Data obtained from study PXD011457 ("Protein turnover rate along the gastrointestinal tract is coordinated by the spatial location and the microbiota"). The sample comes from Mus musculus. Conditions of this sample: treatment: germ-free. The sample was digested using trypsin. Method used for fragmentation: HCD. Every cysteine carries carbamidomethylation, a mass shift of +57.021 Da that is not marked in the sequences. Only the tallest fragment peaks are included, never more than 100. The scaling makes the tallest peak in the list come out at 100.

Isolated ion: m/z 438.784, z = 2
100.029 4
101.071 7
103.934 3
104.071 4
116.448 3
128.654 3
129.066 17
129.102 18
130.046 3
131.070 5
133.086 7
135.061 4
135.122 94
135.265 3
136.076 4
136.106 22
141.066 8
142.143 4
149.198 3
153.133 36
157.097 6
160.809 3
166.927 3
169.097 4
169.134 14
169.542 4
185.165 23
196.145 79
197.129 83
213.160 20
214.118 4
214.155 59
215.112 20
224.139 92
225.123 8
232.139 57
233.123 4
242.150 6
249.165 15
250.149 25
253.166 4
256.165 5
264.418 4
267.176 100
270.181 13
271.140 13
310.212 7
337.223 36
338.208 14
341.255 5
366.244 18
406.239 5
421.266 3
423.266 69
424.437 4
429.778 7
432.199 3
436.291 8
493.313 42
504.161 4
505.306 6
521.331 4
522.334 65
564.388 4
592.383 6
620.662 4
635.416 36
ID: QLIVGVNK[Label:13C(6)], probability 0.70 / QILVGVNK[Label:13C(6)], probability 0.30
The I/L forms fit the peaks equally well.
Peak assignments (best match): a1 (101.071); internal-VG-CO (129.102); y1-H2O (135.122); y1-NH3 (136.106); y1 (153.133); internal-VG (157.097); internal-IV-CO (185.165); internal-IV (213.160); internal-VN (214.118); a2 (214.155); b2-H2O (224.139); b2-NH3 (225.123); b2 (242.150); y2-H2O (249.165); y2-NH3 (250.149); internal-VGV (256.165); y2 (267.176); internal-IVG (270.181); internal-GVN (271.140); b3-H2O (337.223); b3-NH3 (338.208); y3 (366.244); y4-NH3 (406.239); y4 (423.266); precursor-H2O²⁺ (429.778); b4-H2O (436.291); b5-H2O (493.313); y5-NH3 (505.306); y5 (522.334); b6-H2O (592.383); y6 (635.416)